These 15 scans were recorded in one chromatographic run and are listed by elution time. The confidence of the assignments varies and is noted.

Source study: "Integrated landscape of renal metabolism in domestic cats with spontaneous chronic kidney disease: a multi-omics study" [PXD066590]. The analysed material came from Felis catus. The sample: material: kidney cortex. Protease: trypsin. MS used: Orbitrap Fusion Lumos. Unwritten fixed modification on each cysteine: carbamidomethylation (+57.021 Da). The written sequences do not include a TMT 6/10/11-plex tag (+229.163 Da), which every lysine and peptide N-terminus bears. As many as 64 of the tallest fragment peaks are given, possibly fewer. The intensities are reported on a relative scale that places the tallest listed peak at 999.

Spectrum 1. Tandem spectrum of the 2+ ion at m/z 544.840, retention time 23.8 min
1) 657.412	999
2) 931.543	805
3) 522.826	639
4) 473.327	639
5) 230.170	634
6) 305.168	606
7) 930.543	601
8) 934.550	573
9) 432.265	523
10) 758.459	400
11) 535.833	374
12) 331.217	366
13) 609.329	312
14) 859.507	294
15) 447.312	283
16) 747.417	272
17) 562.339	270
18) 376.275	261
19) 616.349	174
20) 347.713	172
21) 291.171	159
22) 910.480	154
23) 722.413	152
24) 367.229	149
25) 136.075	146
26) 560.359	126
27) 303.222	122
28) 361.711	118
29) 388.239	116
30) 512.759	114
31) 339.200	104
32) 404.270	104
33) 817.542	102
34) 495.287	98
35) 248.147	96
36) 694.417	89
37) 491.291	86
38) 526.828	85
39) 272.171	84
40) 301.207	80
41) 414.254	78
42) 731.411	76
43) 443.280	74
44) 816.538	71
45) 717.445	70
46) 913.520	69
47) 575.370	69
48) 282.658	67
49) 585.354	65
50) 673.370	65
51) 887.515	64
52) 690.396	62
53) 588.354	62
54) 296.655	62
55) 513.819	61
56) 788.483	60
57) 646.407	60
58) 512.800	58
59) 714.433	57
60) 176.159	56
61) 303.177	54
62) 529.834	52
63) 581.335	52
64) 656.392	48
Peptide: ASLRGSLR (0.30)
Fragment ions: y4 (432.265), y5 (588.354), y7 (788.483), b1 (301.207), b2 (388.239), b4 (657.412), b5 (714.433), a3 (473.327), prec-H2O^2 (535.833), cleaved tag (230.170)

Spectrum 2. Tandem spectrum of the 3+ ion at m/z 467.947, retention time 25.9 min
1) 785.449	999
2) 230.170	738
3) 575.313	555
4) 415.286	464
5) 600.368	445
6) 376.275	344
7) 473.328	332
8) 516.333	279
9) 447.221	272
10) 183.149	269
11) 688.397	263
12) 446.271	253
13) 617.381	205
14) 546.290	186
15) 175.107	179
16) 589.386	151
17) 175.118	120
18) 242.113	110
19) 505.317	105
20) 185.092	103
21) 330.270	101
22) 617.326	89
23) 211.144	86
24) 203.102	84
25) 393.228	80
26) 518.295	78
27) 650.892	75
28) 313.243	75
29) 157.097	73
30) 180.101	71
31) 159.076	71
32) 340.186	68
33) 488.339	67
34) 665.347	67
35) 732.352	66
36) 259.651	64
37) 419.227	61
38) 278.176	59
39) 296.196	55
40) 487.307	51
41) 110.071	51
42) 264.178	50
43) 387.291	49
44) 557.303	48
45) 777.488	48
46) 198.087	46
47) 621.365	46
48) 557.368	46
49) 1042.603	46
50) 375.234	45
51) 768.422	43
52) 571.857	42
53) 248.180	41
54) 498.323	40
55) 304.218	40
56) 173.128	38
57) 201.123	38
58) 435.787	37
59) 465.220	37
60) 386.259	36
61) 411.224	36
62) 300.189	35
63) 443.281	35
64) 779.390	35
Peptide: unassigned

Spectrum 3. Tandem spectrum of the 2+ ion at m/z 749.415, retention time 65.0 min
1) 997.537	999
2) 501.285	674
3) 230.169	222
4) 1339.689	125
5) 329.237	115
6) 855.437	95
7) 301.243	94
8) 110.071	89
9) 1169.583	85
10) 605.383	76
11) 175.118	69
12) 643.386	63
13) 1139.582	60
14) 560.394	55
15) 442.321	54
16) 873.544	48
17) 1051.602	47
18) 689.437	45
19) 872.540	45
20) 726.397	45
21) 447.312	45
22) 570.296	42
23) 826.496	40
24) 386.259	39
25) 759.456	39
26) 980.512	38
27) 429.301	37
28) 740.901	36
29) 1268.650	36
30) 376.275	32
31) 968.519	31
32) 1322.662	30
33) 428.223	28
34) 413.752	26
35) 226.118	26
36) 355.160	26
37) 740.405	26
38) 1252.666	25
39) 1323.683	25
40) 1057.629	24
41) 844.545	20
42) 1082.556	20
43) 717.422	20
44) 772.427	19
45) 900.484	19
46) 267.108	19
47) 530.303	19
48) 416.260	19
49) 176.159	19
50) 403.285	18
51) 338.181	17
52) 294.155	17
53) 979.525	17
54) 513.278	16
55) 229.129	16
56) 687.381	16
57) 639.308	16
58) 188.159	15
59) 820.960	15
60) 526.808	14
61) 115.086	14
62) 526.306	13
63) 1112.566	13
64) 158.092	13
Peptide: VGDPQELNGIAR (0.99)
Chemical formula: C61[13C]4H109N18[15N]O21 | Explained intensity: 71% | Protein match: Fatty acid synthase (FASN, A0ABI7YDG3) | Protein's organism: Felis catus
Fragment ions: y1 (175.118), y4 (416.260), y5 (530.303), y6 (643.386), y7 (772.427), y8 (900.484), y9 (997.537), y10 (1112.566), y11 (1169.583), b1 (329.237), b2 (386.259), b3 (501.285), b5 (726.397), b6 (855.437), b7 (968.519), b8 (1082.556), b9 (1139.582), b10 (1252.666), y1-NH3 (158.092), y2-NH3 (229.129), y5-NH3 (513.278), y9-H2O (979.525), y9-NH3 (980.512), a1 (301.243), prec-H2O^2 (740.405), prec-NH3^2 (740.901), PQ internal (226.118), PQE internal (355.160), PQELNG internal (639.308), cleaved tag (230.169)
Another precursor seems to contribute: VIYPGLPSHPQHELAK, charge 3, m/z 748.77; its peaks: y1 (376.275), b2 (442.321), y2 (447.312), y3 (560.394), b3 (605.383), y4 (689.437), b5 (759.456), y5 (826.496), b6 (872.540), y7 (1051.602)

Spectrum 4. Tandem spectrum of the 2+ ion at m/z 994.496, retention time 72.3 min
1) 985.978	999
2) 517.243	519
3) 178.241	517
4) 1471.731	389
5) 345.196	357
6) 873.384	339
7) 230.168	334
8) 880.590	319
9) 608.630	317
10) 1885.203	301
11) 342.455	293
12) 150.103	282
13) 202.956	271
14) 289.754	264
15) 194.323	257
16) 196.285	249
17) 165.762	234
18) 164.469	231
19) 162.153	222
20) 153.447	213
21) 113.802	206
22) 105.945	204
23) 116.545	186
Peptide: DGDNNQAQQLAVLCGR (0.60)
Fragment ions: y13 (1471.731), b1 (345.196), b3 (517.243), b6 (873.384), prec-NH3^2 (985.978), cleaved tag (230.168)

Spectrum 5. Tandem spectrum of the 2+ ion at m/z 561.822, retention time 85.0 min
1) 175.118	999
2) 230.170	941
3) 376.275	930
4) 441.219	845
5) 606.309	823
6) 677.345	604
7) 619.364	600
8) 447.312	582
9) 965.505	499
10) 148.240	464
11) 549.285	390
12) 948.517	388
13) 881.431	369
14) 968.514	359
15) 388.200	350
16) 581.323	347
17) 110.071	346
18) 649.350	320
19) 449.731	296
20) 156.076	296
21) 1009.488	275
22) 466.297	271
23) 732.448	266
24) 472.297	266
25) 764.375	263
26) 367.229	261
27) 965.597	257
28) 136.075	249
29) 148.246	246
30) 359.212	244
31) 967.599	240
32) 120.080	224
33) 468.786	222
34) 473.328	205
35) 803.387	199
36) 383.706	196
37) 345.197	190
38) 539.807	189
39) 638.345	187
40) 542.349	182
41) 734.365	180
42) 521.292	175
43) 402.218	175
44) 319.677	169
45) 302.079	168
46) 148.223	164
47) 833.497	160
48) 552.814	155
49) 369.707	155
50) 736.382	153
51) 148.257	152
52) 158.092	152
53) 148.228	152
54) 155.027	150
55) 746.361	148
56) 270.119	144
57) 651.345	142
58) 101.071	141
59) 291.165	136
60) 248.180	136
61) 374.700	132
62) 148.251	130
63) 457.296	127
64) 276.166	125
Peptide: ELFLTDR (0.70)
Fragment ions: y1 (175.118), y5 (651.345), b1 (359.212), b2 (472.297), b3 (619.364), b4 (732.448), b5 (833.497), b6 (948.517), y1-NH3 (158.092), prec-H2O^2 (552.814), imm F (120.080), cleaved tag (230.170)

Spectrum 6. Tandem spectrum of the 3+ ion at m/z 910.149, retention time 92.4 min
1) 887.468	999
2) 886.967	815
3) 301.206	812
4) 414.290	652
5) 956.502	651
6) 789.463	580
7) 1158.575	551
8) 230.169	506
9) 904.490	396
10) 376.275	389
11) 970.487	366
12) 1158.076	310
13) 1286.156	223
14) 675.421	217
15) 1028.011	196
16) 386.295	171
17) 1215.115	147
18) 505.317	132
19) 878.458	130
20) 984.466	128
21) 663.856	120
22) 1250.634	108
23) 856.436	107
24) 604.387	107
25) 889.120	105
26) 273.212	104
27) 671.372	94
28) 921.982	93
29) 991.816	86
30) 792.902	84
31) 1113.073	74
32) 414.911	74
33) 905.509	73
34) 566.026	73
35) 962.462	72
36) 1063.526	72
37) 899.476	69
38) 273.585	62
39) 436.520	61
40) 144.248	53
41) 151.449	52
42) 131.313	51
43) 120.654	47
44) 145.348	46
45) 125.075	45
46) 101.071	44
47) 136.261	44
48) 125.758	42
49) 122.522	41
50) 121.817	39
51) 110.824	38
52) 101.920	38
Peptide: not identified

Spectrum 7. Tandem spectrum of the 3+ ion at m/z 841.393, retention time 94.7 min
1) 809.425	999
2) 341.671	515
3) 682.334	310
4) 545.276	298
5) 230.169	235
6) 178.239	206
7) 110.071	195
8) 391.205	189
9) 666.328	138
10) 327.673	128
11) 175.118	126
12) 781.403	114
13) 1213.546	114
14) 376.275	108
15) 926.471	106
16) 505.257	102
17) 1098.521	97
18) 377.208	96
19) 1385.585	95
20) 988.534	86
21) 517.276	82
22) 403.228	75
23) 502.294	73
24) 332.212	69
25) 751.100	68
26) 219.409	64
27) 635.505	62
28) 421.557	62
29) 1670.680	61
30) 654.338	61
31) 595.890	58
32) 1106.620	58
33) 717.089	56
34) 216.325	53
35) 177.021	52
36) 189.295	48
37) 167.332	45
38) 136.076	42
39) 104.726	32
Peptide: EGEHVIDQGDDGDNFYVIDR (0.99)
Chemical formula: C105[13C]4H161N28[15N]O40 | Explained intensity: 53% | Protein match: Cyclic nucleotide-binding domain-containing protein (PRKAR2B, A0ABI7XAI9) | Protein's organism: Felis catus
Fragment ions: y1 (175.118), y3 (403.228), y4 (502.294), y7 (926.471), y9 (1098.521), y10 (1213.546), y12 (1385.585), b3 (545.276), b4 (682.334), b4^2 (341.671), b5 (781.403), b5^2 (391.205), b7^2 (505.257), a3 (517.276), a4 (654.338), imm H (110.071), imm Y (136.076), cleaved tag (230.169)

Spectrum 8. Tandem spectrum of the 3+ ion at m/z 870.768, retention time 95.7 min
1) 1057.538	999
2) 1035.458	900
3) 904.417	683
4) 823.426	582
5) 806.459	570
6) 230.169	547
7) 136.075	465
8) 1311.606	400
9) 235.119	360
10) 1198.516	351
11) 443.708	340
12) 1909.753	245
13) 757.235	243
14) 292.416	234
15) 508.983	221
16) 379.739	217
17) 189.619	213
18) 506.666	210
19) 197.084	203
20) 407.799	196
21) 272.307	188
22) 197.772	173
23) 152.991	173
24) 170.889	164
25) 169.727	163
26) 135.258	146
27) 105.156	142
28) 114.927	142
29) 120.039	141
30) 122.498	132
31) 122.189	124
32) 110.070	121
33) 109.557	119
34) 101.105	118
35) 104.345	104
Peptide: no reliable match

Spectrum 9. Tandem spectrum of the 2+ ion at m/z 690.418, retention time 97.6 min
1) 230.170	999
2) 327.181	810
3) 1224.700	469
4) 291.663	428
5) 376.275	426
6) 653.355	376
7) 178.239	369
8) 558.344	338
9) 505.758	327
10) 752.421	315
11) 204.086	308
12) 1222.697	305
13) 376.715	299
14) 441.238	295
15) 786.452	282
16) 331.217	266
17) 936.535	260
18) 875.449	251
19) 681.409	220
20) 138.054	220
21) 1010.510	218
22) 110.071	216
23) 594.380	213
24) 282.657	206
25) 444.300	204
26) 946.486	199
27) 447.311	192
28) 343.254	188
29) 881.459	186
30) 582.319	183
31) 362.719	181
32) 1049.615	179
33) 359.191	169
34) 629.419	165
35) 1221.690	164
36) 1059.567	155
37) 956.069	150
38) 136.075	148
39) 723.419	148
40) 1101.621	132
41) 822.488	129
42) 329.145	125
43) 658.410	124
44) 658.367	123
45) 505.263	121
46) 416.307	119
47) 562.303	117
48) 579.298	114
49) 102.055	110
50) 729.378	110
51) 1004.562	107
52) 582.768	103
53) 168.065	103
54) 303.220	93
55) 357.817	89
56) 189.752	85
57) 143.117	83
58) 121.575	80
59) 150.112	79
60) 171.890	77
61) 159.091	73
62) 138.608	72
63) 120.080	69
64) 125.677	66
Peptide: TINVEFAK (0.99)
Chemical formula: C58[13C]8H108N12[15N]2O17 | Explained intensity: 32% | Protein match: RNA binding motif protein 10 (RBM10, A0ABI7WB33) | Protein's organism: Felis catus
Fragment ions: y1 (376.275), y2 (447.311), y3 (594.380), y4 (723.419), y5 (822.488), y6 (936.535), y7 (1049.615), b1 (331.217), b2 (444.300), b3 (558.344), b5 (786.452), b7 (1004.562), a1 (303.220), a2 (416.307), prec-H2O^2 (681.409), imm E (102.055), imm F (120.080), cleaved tag (230.170)

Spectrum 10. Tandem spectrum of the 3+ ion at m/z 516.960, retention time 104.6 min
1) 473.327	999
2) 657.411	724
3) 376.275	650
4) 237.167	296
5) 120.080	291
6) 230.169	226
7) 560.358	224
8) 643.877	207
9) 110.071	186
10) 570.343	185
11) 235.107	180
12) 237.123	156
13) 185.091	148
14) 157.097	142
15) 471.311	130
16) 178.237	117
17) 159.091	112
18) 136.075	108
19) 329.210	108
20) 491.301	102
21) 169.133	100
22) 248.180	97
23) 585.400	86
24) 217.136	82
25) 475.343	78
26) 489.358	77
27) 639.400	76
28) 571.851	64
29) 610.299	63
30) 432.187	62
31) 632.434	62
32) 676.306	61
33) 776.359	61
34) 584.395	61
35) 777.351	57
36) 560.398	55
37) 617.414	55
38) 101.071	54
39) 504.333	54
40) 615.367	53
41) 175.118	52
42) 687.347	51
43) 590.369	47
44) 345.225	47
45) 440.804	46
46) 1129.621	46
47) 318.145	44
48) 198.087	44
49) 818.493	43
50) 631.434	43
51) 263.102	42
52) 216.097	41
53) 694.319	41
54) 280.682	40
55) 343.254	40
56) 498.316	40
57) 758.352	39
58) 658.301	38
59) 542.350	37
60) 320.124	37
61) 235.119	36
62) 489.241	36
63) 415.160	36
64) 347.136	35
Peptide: unassigned

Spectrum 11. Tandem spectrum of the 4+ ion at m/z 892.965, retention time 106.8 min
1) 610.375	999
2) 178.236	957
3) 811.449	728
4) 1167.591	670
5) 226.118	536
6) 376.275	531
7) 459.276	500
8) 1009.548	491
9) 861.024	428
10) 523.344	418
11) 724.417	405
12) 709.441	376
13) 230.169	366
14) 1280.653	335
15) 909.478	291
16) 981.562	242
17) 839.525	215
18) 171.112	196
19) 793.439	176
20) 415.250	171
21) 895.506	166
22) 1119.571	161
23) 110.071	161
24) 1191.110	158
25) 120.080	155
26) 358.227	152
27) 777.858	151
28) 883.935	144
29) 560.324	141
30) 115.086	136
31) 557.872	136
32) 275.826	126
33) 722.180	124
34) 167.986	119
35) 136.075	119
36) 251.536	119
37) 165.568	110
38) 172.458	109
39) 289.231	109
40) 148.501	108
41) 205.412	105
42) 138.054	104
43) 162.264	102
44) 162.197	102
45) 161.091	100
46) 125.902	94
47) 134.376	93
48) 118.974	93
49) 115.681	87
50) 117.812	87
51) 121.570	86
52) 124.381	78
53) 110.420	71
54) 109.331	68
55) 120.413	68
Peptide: unidentified
Several fragments fit a peptide of similar m/z: QTPPASPTPQPAEERPPSSPVYEDAVSFK, charge 4, m/z 892.71; its peaks: y1 (376.275), b2 (459.276), y2 (523.344), y3 (610.375), y4 (709.441), b5 (724.417), b6 (811.449), y6 (895.506), b8 (1009.548)

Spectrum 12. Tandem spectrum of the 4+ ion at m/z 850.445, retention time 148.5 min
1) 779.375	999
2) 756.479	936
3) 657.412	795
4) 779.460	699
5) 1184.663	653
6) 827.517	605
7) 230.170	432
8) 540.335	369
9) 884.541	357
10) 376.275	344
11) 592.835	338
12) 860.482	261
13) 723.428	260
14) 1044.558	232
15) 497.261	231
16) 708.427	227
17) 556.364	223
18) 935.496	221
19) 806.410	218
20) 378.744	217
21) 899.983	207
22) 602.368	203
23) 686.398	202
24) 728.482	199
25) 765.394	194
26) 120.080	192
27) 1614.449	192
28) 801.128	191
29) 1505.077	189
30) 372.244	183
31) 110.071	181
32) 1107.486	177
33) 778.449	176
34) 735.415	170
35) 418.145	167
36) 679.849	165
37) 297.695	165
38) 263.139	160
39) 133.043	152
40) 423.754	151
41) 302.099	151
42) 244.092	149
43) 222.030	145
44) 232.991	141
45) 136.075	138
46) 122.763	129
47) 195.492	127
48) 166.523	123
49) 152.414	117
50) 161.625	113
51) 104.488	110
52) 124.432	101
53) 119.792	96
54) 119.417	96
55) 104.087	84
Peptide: LVNTVAGCADDALAGLVACNPNLHLLQGHR (0.90)
Chemical formula: C142[13C]4H241N44[15N]O44S2 | Explained intensity: 49% | Protein match: Triokinase/FMN cyclase (TKFC, A0ABI8AB51) | Protein's organism: Felis catus
Fragment ions: y4 (497.261), y6 (723.428), y7 (860.482), y10 (1184.663), y10^2 (592.835), y13^2 (765.394), y16^2 (899.983), y17^2 (935.496), b3 (556.364), b4 (657.412), b5 (756.479), b6 (827.517), b7 (884.541), b8 (1044.558), y14-NH3^2 (806.410), a5 (728.482), ADD internal (302.099), imm H (110.071), imm C(cam) (133.043), cleaved tag (230.170)

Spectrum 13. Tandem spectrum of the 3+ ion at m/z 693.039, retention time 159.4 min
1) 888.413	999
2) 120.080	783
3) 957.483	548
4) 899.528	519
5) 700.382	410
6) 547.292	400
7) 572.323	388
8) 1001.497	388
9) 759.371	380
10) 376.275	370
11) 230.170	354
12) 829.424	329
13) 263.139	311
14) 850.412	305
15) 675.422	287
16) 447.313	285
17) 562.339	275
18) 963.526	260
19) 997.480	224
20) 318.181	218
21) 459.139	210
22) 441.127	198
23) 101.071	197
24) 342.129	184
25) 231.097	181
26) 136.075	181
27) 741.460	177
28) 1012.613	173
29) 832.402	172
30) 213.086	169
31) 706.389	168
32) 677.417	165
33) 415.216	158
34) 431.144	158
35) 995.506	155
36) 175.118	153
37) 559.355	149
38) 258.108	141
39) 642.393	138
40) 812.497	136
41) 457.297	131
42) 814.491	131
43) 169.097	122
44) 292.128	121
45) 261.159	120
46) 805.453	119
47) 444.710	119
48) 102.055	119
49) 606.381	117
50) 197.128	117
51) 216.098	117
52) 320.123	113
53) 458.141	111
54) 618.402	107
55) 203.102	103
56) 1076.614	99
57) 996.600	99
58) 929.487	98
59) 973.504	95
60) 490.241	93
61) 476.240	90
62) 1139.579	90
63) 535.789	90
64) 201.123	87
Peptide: DTTPDELLSAVM(+15.99)TAVLR (0.99)
Chemical formula: C86[13C]4H154N21[15N]O31S | Explained intensity: 36% | Protein match: acetyl-CoA C-acetyltransferase (ACAA1, A0ABI7WP29) | Protein's organism: Felis catus
Fragment ions: y1 (175.118), y5 (559.355), y6 (706.389), y7 (805.453), y9 (963.526), y10 (1076.614), b3 (547.292), b5 (759.371), b6 (888.413), b7 (1001.497), y6-CH4SO (642.393), y7-CH4SO (741.460), y8-CH4SO (812.497), y9-CH4SO (899.528), y10-CH4SO (1012.613), a7 (973.504), PDE internal (342.129), imm E (102.055), cleaved tag (230.170)

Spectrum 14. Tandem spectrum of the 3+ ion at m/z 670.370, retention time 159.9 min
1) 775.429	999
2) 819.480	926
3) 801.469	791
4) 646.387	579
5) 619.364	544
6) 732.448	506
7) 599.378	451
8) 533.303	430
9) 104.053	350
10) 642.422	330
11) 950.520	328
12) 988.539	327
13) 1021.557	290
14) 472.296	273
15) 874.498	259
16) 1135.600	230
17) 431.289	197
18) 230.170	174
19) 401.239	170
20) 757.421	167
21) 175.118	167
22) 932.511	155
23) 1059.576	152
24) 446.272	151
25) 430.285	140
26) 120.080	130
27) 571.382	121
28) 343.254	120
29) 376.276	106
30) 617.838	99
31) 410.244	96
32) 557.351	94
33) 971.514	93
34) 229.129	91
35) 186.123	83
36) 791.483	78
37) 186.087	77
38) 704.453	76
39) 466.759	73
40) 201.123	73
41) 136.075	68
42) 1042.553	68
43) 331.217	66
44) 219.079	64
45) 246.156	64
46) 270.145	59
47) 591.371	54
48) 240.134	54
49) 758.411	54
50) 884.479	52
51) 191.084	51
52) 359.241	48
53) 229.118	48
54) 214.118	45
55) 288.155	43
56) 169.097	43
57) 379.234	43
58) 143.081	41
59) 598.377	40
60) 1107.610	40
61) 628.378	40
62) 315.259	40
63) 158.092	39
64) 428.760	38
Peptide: LEFLSMANVELSSLAR (0.99)
Chemical formula: C86[13C]4H150N21[15N]O27S | Explained intensity: 81% | Protein match: Acidic leucine-rich nuclear phosphoprotein 32 family member (ANP32E, A0ABI8ABQ6) | Protein's organism: Felis catus
Fragment ions: y1 (175.118), y2 (246.156), y3 (359.241), y4 (446.272), y5 (533.303), y6 (646.387), y7 (775.429), y8 (874.498), y9 (988.539), y10 (1059.576), b1 (343.254), b2 (472.296), b3 (619.364), b4 (732.448), b5 (819.480), b6 (950.520), b7 (1021.557), b8 (1135.600), y1-NH3 (158.092), y2-NH3 (229.129), y6-H2O (628.378), y7-H2O (757.421), y9-NH3 (971.514), y10-NH3 (1042.553), b5-H2O (801.469), b6-H2O (932.511), a1 (315.259), a3 (591.371), a4 (704.453), a5 (791.483), a8 (1107.610), AN internal (186.087), NV-CO internal (186.123), SM-CO internal (191.084), LS internal (201.123), NV internal (214.118), SM internal (219.079), VE internal (229.118), LSS-H2O internal (270.145), LSS internal (288.155), LSSL internal (401.239), imm M (104.053), imm F (120.080), cleaved tag (230.170)

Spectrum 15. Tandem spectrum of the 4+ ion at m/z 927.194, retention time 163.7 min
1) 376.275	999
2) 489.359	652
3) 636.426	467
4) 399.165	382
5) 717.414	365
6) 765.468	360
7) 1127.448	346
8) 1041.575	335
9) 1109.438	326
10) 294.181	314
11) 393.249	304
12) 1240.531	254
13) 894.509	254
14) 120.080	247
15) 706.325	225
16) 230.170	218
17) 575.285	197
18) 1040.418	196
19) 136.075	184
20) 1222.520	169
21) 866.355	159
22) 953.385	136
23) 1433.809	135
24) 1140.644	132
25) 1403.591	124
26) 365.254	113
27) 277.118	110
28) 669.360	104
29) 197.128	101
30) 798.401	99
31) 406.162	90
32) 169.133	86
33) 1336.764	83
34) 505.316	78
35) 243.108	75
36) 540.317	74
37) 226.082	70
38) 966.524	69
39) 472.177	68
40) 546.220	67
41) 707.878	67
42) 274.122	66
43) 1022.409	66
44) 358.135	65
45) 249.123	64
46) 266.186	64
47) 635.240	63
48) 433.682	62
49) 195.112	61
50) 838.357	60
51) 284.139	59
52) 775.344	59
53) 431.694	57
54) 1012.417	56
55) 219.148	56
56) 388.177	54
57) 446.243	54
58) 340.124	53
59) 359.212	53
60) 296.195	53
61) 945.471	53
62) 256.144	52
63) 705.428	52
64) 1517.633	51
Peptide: ESEMCSSSIYNQNDPWDPPVVFEEFLK (0.99)
Chemical formula: C160[13C]8H247N35[15N]2O53S2 | Explained intensity: 88% | Protein match: Amine oxidase (AOC1, A0ABI7XRB1) | Protein's organism: Felis catus
Fragment ions: y1 (376.275), y2 (489.359), y3 (636.426), y4 (765.468), y5 (894.509), y6 (1041.575), y7 (1140.644), y9 (1336.764), y10 (1433.809), y10^2 (717.414), b1 (359.212), b2 (446.243), b3 (575.285), b4 (706.325), b5 (866.355), b6 (953.385), b7 (1040.418), b8 (1127.448), b9 (1240.531), b10 (1403.591), b11 (1517.633), b7-H2O (1022.409), b8-H2O (1109.438), b9-H2O (1222.520), a5 (838.357), a7 (1012.417), PV-CO internal (169.133), PP internal (195.112), PV internal (197.128), NQ internal (243.108), FE-CO internal (249.123), PW-CO internal (256.144), FE internal (277.118), PW internal (284.139), PPV internal (294.181), PVV internal (296.195), QND internal (358.135), PPVV internal (393.249), DPW internal (399.165), FEE internal (406.162), NQND internal (472.177), PPVVF internal (540.317), PPVVFE internal (669.360), imm F (120.080), imm Y (136.075), cleaved tag (230.170)